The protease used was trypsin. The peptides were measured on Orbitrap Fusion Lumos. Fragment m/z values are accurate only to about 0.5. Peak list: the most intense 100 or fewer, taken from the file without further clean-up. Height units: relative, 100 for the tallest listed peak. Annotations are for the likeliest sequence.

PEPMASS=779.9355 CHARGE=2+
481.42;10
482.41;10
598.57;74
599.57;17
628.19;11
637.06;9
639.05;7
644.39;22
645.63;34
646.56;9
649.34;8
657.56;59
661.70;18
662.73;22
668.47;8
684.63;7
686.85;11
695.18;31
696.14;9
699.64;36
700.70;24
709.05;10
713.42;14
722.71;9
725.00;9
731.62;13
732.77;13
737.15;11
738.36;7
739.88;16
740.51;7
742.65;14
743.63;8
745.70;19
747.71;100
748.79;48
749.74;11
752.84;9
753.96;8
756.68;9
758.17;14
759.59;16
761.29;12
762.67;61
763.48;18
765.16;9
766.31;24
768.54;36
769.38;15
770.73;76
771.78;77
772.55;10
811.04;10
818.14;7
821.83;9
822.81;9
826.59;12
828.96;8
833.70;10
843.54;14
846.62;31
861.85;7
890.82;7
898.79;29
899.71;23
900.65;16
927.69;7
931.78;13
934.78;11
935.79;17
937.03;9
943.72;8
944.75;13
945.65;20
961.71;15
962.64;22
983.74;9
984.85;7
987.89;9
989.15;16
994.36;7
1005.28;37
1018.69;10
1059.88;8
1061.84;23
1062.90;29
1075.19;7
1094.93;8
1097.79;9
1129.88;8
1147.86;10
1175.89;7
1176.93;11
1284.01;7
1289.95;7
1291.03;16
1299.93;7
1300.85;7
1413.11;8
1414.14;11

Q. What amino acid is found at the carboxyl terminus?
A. Lysine, i.e. K.

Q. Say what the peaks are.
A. 598.57 -> y6, 699.64 -> y7, 770.73 -> y8, 898.79 -> y9, 1061.84 -> y10, 1175.89 -> y11, 1289.95 -> y12, 645.63 -> y12^2+, 695.18 -> y13^2+, 961.71 -> b9, 1129.88 -> b11, 1299.93 -> b13, 1413.11 -> b14, 481.42 -> b5-NH3, 943.72 -> b9-H2O, 599.57 -> y6 isotope, 1300.85 -> b13 isotope

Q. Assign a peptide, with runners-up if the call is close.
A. GIVNNYQATPAGLLK (prob. 99%)

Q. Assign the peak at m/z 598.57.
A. mz=598.57; ion=y6; description=the last 6 residues (PAGLLK), charge 1+

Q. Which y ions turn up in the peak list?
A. y6, y7, y8, y9, y10, y11, y12 and y13.

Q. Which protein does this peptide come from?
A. Band 7 domain-containing protein (SELMODRAFT_270221, D8QNF6), residues 307 to 321; number of other genes with the same peptide: 1.